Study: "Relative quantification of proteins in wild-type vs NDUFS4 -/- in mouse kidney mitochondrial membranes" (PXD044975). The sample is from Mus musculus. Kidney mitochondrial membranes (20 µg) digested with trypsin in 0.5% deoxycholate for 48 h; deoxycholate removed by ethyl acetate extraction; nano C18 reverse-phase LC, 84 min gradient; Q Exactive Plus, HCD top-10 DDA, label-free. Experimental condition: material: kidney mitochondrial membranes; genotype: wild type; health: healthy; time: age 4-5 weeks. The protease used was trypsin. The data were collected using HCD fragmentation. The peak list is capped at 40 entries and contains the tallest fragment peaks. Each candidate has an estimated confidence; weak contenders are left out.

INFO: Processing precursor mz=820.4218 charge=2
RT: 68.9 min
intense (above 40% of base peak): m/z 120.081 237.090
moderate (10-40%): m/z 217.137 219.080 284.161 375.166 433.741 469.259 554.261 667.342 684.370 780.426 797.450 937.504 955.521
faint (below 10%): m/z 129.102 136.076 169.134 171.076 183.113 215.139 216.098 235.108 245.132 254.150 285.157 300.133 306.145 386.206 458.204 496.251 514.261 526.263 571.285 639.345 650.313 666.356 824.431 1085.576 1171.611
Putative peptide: LGNTQGIISAFSTIMS (confident)
Modifications: none | Precursor mass error: +0.2 ppm | Share of listed intensity explained: 73% | Cleavages seen: 8 of 15 | Source protein: ATP synthase peripheral stalk subunit OSCP, mitochondrial (Atp5po, Q9DB20) | Location: 118-133 | Protein's organism: Mus musculus | Precursor neutral mass: 1638.829 Da | Cleavage: one end was not made by the enzyme
What each peak is: immonium F = 120.081, y(2) = 237.090, b(7)-NH3 = 667.342, b(7) = 684.370, b(8)-NH3 = 780.426, b(10) = 955.521, internal-IM-CO = 217.137, b(10)-H2O = 937.504, b(8) = 797.450, b(6)-NH3 = 554.261, y(2)-H2O = 219.080, b(7)-H2O = 666.356, b(6) = 571.285, internal-SAF = 306.145, b(5)-H2O = 496.251, b(12)-H2O = 1171.611, internal-IM = 245.132, internal-NT = 216.098, internal-TI = 215.139, b(3) = 285.157, b(5) = 514.261, b(11)-NH3 = 1085.576, b(4) = 386.206, internal-FS = 235.108